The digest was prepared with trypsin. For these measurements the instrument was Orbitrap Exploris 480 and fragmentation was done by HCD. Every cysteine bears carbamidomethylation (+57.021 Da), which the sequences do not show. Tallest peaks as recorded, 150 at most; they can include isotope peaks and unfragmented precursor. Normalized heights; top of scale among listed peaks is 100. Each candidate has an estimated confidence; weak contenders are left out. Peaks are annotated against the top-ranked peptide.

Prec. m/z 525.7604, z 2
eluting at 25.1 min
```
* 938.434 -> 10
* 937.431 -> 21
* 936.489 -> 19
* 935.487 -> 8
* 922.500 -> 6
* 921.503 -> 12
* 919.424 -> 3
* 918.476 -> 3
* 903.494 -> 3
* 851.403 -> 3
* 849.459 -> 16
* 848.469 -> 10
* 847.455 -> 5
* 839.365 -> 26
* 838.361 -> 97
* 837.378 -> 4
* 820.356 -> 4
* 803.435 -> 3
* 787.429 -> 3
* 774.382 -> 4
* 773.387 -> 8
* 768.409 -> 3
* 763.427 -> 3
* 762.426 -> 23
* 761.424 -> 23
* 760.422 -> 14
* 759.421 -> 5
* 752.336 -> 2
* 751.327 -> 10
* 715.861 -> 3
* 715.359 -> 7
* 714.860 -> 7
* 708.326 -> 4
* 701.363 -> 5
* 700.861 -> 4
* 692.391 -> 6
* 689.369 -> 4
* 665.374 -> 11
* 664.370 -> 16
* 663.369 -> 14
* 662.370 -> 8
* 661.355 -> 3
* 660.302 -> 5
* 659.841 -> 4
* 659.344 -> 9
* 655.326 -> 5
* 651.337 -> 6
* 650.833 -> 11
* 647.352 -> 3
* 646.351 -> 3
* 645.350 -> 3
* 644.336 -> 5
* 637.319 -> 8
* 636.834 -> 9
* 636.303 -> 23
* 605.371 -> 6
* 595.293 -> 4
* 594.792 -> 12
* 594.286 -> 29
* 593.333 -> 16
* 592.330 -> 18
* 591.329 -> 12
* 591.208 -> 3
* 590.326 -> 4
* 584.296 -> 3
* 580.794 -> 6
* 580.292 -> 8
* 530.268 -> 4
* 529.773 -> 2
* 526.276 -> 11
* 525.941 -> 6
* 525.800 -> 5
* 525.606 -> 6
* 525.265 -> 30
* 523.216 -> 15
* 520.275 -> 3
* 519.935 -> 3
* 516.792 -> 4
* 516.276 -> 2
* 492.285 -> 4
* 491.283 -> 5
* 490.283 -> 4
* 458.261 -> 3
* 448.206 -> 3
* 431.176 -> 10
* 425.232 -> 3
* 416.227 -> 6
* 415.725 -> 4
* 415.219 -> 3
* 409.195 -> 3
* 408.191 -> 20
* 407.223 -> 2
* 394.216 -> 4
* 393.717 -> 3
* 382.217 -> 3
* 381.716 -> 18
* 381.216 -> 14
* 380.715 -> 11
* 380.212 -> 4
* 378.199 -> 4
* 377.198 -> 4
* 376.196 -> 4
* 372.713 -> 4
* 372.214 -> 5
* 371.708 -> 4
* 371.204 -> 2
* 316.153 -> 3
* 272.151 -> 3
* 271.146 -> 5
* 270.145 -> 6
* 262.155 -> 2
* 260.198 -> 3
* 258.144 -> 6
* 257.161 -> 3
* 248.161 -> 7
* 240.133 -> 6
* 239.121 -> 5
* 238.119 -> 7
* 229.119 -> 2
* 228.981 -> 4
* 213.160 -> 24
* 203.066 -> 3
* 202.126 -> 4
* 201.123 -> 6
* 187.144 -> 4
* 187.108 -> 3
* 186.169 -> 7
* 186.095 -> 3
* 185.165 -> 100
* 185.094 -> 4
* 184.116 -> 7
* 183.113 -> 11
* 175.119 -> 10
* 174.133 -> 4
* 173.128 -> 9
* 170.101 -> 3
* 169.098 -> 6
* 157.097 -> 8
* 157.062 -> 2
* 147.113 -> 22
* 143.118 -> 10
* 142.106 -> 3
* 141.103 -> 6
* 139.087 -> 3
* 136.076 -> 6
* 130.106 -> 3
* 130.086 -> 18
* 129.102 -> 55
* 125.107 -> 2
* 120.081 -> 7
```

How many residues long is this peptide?
Peptide length = 9 residues.

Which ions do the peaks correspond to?
147.11 y_1, 248.16 y_2, 408.19 y_3, 523.22 y_4, 636.30 y_5, 751.33 y_6, 838.36 y_7, 937.43 y_8, 213.16 b_2, 415.22 b_4, 129.10 y_1-H2O, 130.09 y_1-NH3, 820.36 y_7-H2O, 919.42 y_8-H2O, 185.17 a_2, 316.15 SDL internal, 431.18 SDLD internal, 130.11 y_1-H2O M+1, 186.17 a_2 M+1, 409.20 y_3 M+1, 752.34 y_6 M+1, 839.37 y_7 M+1, 938.43 y_8 M+1

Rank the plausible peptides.
IVSDLDCTK 0.99